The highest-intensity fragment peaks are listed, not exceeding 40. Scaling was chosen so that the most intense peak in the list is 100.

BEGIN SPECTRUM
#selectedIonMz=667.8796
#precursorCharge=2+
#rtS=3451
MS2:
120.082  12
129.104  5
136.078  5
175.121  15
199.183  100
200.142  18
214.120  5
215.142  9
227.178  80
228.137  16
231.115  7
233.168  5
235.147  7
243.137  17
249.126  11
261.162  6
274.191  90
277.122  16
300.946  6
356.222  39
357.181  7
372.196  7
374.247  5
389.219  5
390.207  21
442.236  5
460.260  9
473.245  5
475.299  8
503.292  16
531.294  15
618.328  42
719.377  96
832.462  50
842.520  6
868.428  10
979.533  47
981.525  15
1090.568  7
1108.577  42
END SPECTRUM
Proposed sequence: LLEFLTSAADVR (near certain, 99%)
Molecular formula: C60H99N15O19
Calculated mass: 1333.7242 Da
Precursor error: +15.3 ppm
Explained intensity: 87%
Bond coverage: 10 of 11
Measured neutral mass: 1333.745 Da
Order taken from the database: none
Identified fragments: 175.121 -> y1 | 274.191 -> y2 | 389.219 -> y3 | 460.260 -> y4 | 531.294 -> y5 | 618.328 -> y6 | 719.377 -> y7 | 832.462 -> y8 | 979.533 -> y9 | 1108.577 -> y10 | 227.178 -> b2 | 356.222 -> b3 | 503.292 -> b4 | 372.196 -> y3-NH3 | 1090.568 -> y10-H2O | 199.183 -> a2 | 475.299 -> a4 | 215.142 -> internal-LT | 233.168 -> internal-FL-CO | 243.137 -> internal-LE | 249.126 -> internal-EF-CO | 261.162 -> internal-FL | 277.122 -> internal-EF | 357.181 -> internal-AADV | 390.207 -> internal-LEF | 120.082 -> imm F

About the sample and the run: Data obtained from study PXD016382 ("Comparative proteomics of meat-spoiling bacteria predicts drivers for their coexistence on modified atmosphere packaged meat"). Sample conditions: material: bacterial cells; medium: meat simulation medium; time: exponential growth phase. Proteolysis was carried out with trypsin. Peptides were fragmented with HCD and the spectra were recorded on Q Exactive HF-X.